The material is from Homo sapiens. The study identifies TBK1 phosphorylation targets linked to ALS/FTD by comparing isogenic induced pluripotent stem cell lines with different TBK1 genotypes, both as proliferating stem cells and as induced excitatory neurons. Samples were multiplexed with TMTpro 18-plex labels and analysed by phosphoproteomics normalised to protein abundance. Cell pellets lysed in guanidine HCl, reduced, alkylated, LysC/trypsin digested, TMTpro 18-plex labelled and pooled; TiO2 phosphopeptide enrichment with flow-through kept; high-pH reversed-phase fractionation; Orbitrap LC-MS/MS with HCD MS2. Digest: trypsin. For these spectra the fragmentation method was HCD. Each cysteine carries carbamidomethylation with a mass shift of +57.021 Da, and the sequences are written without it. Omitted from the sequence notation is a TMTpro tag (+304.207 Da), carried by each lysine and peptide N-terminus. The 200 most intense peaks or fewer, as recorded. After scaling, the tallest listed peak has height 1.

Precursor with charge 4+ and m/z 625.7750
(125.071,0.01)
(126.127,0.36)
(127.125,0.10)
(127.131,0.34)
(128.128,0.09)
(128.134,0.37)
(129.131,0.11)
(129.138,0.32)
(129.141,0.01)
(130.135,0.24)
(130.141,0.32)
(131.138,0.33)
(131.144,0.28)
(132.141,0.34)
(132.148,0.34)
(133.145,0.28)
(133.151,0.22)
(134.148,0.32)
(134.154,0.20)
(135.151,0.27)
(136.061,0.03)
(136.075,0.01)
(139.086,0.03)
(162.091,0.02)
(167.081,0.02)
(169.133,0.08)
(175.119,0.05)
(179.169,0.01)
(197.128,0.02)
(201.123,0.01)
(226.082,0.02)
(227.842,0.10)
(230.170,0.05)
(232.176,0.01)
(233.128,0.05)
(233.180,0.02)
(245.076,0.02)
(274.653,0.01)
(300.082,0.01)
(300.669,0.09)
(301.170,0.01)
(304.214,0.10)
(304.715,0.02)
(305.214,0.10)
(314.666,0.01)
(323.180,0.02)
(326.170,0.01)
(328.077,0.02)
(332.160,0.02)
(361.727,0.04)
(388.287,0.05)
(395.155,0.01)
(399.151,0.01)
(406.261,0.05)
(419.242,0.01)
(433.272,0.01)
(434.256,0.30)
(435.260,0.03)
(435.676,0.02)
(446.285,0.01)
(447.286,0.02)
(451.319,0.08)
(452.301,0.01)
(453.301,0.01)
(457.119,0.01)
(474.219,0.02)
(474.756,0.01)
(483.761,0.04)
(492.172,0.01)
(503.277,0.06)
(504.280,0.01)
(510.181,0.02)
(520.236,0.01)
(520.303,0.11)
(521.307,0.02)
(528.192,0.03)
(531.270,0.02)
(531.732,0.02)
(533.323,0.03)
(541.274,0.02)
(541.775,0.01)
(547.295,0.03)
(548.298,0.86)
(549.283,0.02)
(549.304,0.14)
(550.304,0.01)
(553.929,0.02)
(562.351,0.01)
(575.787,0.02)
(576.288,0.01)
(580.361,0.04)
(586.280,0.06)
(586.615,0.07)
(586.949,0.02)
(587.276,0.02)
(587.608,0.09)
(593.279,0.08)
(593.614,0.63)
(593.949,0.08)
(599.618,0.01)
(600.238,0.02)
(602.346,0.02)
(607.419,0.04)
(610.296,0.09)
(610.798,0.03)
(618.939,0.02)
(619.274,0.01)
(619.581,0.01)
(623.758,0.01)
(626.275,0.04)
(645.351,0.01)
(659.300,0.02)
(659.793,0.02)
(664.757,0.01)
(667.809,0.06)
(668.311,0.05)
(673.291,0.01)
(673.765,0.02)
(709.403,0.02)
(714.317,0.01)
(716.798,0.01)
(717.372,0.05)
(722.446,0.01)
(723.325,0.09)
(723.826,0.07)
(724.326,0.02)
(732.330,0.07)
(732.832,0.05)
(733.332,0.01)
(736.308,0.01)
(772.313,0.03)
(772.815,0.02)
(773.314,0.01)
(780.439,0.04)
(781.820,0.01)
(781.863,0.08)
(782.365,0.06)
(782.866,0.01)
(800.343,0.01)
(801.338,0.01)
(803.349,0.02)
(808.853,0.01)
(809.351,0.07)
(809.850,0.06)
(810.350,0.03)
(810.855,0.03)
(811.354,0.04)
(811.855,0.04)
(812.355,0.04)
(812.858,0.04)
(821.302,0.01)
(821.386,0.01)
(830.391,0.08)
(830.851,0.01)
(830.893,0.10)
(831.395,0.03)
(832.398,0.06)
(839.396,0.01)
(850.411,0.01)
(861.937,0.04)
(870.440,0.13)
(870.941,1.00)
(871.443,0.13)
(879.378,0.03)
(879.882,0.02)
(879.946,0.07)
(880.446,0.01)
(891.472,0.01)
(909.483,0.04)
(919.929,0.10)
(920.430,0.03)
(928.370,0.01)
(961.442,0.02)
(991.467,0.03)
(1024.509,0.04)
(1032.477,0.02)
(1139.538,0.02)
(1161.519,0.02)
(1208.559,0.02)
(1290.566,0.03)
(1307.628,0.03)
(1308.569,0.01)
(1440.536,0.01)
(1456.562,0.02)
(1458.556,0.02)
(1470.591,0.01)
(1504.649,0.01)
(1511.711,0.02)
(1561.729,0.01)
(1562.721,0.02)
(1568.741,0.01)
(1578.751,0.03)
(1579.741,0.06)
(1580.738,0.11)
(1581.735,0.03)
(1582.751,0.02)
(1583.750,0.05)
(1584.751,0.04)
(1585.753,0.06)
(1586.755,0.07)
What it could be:
- ENPPVEDS[Phospho]S[Phospho]DEDDKR, very strong, 99%
Modified residues: phosphorylation on S8 and phosphorylation on S9; Chemical formula: C84[13C]14H158N22[15N]4O45P2; Calculated mass: 2499.0701 Da; Precursor error: +0.3 ppm; Share of listed intensity explained: 52%; Bond coverage: 9 of 14; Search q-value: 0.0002; From protein: Dolichyl-diphosphooligosaccharide--protein glycosyltransferase subunit STT3B (STT3B, Q8TCJ2); Location: 491-505; Protein's organism: Homo sapiens; Residues whose order the peaks leave open: P4-S9
Labelled peaks: 175.119 (y1 +R); 607.419 (y2 +K); 304.214 (y2++); 722.446 (y3 +D); 361.727 (y3++); 419.242 (y4++ +D); 483.761 (y5++ +E); 541.274 (y6++ +D); 928.370 (y12++); 434.256 (b1 +E); 548.298 (b2 +N); 645.351 (b3 +P); 474.756 (y5-H2O++); 575.787 (y7-H3PO4++); 716.798 (y9-H3PO4++); 821.302 (y10-H2O++); 830.851 (y11-H3PO4++); 879.378 (y12-H3PO4++); 531.270 (b2-NH3); 406.261 (a1); 520.303 (a2); 326.170 (PVE internal); 305.214 (tag ion); 126.127 (reporter); 127.125 (reporter); 127.131 (reporter); 128.128 (reporter); 128.134 (reporter); 129.131 (reporter); 129.138 (reporter); 129.141 (reporter); 130.135 (reporter); 130.141 (reporter); 131.138 (reporter); 131.144 (reporter); 132.141 (reporter); 132.148 (reporter); 133.145 (reporter); 133.151 (reporter); 134.148 (reporter); 134.154 (reporter); 135.151 (reporter); 304.715 (y2++ 13C); 435.260 (b1 13C); 521.307 (a2 13C); 541.775 (y6++ 13C); 549.304 (b2 13C); 550.304 (b2 13C2); 576.288 (y7-H3PO4++ 13C); 879.882 (y12-H3PO4++ 13C)